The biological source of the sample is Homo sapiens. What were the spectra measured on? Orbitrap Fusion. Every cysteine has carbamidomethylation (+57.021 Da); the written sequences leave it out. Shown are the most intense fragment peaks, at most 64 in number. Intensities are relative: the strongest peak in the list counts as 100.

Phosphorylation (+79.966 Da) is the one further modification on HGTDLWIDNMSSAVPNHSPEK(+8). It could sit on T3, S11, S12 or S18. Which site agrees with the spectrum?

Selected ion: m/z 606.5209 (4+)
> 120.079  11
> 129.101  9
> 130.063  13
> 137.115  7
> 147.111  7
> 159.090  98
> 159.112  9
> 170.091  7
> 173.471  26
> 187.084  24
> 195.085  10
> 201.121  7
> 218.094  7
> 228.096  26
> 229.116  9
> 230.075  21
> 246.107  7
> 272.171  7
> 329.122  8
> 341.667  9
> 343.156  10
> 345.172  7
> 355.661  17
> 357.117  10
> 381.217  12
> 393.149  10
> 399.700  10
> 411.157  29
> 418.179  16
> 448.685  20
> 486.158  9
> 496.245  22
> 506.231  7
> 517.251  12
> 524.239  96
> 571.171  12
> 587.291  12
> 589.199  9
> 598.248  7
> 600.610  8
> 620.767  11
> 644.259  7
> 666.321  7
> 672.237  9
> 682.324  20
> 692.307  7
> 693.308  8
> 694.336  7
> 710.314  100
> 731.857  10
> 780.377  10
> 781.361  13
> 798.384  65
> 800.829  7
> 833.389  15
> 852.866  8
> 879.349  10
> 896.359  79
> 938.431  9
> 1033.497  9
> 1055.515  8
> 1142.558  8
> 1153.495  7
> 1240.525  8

Compatible with y7++ at 448.685 and y7+ at 896.359: S18. Not compatible: S12. Localization to S18 is in line with y7++ at 448.685, y7+ at 896.359 and y10+ at 1153.495; localization to S11 is not. b5+ at 524.239, b6+ at 710.314 and y7+ at 896.359: consistent with S18, not with T3. HGTDLWIDNMSSAVPNHS(ph)PEK(+8), modified at S18.

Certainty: 99%
Matched peaks:
ion	m/z
y1-H2O+	137.115
Imm-W	159.090
b2+	195.085
int DL-CO	201.121
int SSA-H2O	228.096
int DL	229.116
int DN	230.075
int SSA	246.107
int IDN	343.156
int SSAV	345.172
b6++	355.661
y3+	381.217
b4-H2O+	393.149
y7-H3PO4++	399.700
b4+	411.157
y7++	448.685
a5+	496.245
b5-H2O+	506.231
b5+	524.239
y5-H3PO4+	587.291
y11++	620.767
a6+	682.324
b6-H2O+	692.307
b6+	710.314
y7-H3PO4+	798.384
y14++	800.829
y7+	896.359
b8+	938.431
y10-H3PO4+	1055.515
y11-H3PO4+	1142.558
y10+	1153.495
y11+	1240.525